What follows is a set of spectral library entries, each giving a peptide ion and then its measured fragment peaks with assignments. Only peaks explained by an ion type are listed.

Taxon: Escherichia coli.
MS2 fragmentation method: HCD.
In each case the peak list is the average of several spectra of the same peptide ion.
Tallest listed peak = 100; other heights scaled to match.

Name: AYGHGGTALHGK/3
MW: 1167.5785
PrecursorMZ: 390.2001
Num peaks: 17
84.081 45 imm K-NH3
86.097 18 imm L/I
110.071 59 imm H
129.102 100 y1-H2O
130.086 9 y1-NH3
136.076 32 imm Y
147.113 10 y1
171.100 2 y3++
186.123 4 y2-H2O
204.134 16 y2
207.113 17 a2
323.180 2 y3-H2O
341.192 14 y3
439.234 6 y9++
467.746 4 y10++
722.392 2 y8-H2O
740.403 10 y8
Reliability: confident, 99%

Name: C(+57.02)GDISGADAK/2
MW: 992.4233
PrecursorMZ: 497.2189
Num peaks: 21
84.081 46 imm K-NH3
86.097 100 imm L/I
88.040 8 imm D
129.102 92 y1-H2O
130.086 24 y1-NH3
133.043 57 a1
147.113 47 y1
190.064 15 a2
201.123 15 y2-NH3
218.059 32 b2
218.150 57 y2
244.093 7 int. GAD
331.125 11 int. SGAD
333.086 90 b3
333.175 14 y3
461.236 27 y5
488.212 9 precursor-H2O++
548.268 79 y6
661.352 26 y7
776.380 23 y8
833.399 24 y9
Reliability: confident, 99%

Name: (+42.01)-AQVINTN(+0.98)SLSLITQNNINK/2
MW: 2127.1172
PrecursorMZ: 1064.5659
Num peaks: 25
129.103 4 y1-H2O
147.113 4 y1
242.114 7 b2
261.156 14 y2
329.182 5 int. INT
341.182 3 b3
342.177 100 int. NNI
374.241 4 y3
455.262 16 int. QVIN
458.206 3 int. TQNN
488.282 5 y4
602.326 12 y5
713.351 6 y6-NH3
730.390 8 y6
814.405 4 y7-NH3
831.434 27 y7
944.517 9 y8
1057.599 6 y9
1144.633 9 y10
1257.713 6 y11
1344.755 7 y12
1459.782 9 y13
1560.819 5 y14
1657.833 5 y15-NH3
1674.873 8 y15
Reliability: confident, 98%